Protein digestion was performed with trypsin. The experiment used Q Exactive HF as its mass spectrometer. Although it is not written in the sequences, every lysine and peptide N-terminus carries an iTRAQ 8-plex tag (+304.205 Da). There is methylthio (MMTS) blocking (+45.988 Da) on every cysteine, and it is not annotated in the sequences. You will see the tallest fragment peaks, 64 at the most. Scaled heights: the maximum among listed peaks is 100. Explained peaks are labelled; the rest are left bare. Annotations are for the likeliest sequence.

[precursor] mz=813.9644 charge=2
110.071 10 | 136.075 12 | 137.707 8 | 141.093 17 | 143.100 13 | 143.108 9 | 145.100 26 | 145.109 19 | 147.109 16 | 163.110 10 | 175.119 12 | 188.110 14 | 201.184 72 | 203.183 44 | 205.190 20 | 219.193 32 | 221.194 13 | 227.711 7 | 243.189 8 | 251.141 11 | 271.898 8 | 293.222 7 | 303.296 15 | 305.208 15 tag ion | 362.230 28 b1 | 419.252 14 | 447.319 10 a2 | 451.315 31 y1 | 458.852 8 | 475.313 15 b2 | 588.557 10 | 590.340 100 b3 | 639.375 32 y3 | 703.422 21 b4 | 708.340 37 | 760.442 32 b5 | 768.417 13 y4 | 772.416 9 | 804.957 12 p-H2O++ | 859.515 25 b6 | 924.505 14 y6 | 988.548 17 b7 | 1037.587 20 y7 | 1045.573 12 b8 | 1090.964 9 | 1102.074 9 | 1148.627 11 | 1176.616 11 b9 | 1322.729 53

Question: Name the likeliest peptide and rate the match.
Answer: GLDLGVEGMK - 0.90